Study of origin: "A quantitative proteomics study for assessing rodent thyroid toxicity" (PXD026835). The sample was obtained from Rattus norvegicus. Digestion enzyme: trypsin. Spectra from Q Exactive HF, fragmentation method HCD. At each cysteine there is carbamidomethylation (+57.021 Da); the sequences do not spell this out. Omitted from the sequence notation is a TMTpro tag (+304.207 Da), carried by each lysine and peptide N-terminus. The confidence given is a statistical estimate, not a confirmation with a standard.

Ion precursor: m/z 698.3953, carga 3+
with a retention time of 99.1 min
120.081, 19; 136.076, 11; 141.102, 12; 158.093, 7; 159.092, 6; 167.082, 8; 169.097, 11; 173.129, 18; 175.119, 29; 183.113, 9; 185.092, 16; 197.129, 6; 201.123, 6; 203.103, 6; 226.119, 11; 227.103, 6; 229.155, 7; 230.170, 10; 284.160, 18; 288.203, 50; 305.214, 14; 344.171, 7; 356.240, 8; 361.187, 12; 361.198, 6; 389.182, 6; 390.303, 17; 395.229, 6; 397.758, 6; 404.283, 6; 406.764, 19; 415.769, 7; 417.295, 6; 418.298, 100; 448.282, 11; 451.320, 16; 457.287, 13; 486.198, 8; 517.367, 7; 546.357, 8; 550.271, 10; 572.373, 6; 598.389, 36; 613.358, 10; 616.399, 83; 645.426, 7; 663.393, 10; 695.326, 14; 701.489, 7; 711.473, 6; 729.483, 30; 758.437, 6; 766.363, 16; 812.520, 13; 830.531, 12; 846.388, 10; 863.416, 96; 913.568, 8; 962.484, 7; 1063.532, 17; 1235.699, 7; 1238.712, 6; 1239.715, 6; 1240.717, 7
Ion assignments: 175.12 y1, 361.20 y2, 695.33 y5, 766.36 y6, 863.42 y7, 962.48 y8, 1063.53 y9, 418.30 b1, 616.40 b3, 729.48 b4, 830.53 b5, 158.09 y1-17, 344.17 y2-17, 846.39 y7-17, 598.39 b3-18, 711.47 b4-18, 812.52 b5-18, 913.57 b6-18, 390.30 a1, 701.49 a4, 141.10 PA-28 internal, 169.10 PA internal, 173.13 TV-28 internal, 183.11 TV-18 internal, 185.09 TT-18 internal, 197.13 VP internal, 201.12 TV internal, 203.10 TT internal, 226.12 PAG internal, 389.18 PAGY internal, 613.36 PTITTV internal, 136.08 Imm-Y, 159.09 Imm-W, 305.21 intact tag
Top candidate: LPTITTVTVPAGYNWR
Reliability: 0.99
Modified residues: only the fixed ones
Monoisotopic mass: 2092.1642 Da
Precursor mass error: -0.0 ppm
Intensity explained: 68%
Cleavages seen: 11 of 15
Protein's organism: Rattus norvegicus